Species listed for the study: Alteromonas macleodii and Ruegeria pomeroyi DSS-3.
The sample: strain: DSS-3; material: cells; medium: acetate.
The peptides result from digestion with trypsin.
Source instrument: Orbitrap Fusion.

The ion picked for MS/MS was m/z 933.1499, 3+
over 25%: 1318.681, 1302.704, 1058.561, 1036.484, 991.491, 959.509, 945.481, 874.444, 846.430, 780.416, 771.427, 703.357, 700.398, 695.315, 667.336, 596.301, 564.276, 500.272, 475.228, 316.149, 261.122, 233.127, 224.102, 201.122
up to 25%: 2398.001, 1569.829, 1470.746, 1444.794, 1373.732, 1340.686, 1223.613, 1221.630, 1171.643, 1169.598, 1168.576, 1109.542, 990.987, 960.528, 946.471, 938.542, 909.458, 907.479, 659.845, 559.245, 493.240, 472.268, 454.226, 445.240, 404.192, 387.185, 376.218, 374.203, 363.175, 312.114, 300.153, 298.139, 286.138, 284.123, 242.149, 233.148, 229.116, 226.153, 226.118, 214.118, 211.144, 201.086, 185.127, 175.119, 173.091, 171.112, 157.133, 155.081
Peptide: AVPADGLAAAIEAEVTPYLACAPGAVASAK (fairly high, 90%)
Modified residues: none | Chemical formula: C124H201N31O40S | Calculated mass: 2796.4368 Da | Error: -3.2 ppm | Matched intensity: 31% | Protein match: Enoyl-CoA hydratase/isomerase family protein (SPO2787, Q5LPR2) | Position in protein: 183-212 | Protein's organism: Ruegeria pomeroyi | Residues the ladder does not order: A1-V2, P3-D5, G6-T16, C21-A22, P23-V26, A27-K30
Peak labels:
  376.218 y4
  700.398 y8
  874.444 y10
  945.481 y11
  1058.561 y12
  1221.630 y13
  1318.681 y14
  659.845 y14^2
  171.112 b2
  454.226 b5
  201.122 y2-NH3
  493.240 b6-H2O
  214.118 int. AAA
  226.118 int. APG
  242.149 int. GLA
  284.123 int. PAD
  286.138 int. DGL
  300.153 int. AEV
  445.240 int. PYLA